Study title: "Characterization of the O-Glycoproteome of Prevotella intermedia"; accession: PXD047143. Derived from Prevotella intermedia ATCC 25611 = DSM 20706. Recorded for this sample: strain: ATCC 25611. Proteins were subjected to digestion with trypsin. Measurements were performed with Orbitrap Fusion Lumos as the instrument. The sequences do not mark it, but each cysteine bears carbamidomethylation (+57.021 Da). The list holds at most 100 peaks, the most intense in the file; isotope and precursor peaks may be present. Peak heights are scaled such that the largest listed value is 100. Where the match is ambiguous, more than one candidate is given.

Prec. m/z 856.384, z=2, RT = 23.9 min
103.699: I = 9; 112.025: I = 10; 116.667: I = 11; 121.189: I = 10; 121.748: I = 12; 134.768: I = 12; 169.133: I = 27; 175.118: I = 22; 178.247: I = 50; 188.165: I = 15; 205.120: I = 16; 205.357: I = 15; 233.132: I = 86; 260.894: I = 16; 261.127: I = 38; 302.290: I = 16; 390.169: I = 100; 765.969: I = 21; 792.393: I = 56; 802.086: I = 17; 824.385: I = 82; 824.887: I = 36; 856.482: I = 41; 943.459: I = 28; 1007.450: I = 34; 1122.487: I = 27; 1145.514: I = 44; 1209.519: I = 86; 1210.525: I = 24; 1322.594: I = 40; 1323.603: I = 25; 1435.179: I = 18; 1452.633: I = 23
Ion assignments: 175.118 -> y_1 +R, 1007.450 -> y_9, 1122.487 -> y_10 +D, 1209.519 -> y_11 +S, 1322.594 -> y_12 +I, 261.127 -> b_2 +M(+15.99)I, 390.169 -> b_3 +E, 943.459 -> y_9-CH4SO, 1145.514 -> y_11-CH4SO, 233.132 -> a_2, 824.385 -> precursor-CH4SO(2+), 824.887 -> precursor-CH4SO(2+) iso1, 1210.525 -> y_11 iso1, 1323.603 -> y_12 iso1
Proposed peptides:
  M(+15.99)IEISDGDM(+15.99)EGAQKR (high, 90%)
Mods: oxidation on M1 and oxidation on M9
Formula: C67H114N20O28S2
Cleavages seen: 6 of 14
Observed mass: 1710.753 Da
Residues the ladder does not order: M1-I2, G7-K14